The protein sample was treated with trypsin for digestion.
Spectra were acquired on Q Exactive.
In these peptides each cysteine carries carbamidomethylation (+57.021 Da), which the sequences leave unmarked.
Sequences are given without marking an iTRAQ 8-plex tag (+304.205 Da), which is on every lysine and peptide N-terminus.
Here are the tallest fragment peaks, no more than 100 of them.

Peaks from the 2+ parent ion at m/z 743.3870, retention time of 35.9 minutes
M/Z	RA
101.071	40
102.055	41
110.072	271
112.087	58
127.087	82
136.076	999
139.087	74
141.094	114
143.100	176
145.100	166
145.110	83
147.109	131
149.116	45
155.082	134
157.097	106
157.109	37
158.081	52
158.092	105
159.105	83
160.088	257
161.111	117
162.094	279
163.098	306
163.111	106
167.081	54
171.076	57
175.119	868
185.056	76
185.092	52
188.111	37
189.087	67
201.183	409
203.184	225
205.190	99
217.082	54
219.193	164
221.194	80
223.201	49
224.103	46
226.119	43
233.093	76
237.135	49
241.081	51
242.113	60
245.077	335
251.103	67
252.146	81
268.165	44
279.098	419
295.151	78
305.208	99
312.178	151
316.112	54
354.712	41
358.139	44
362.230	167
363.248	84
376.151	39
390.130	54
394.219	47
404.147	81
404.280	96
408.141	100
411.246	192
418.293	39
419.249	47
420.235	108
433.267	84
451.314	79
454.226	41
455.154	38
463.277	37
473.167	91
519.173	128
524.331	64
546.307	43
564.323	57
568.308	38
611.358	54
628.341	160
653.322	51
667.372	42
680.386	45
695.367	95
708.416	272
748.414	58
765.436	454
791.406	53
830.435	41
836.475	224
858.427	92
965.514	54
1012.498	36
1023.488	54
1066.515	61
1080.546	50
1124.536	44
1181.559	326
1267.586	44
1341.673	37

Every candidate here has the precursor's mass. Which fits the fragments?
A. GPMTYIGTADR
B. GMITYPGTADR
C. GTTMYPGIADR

It's C: GTTMYPGIADR. Matched b and y ions by option: 3 for A, 3 for B and 11 for C.

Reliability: 0.99
What each peak is: 136.076 [imm. Y], 175.119 [y1], 362.230 [b1], 628.341 [y6], 158.092 [y1-NH3], 695.367 [b4], 858.427 [b5], 112.087 [imm. R-NH3], 564.323 [b3], 1023.488 [y9], 791.406 [y7], 1124.536 [y10], 268.165 [int. PGI], 667.372 [a4], 454.226 [int. PGIAD], 830.435 [a5], 157.109 [y1-H2O], 463.277 [b2], 1012.498 [b7]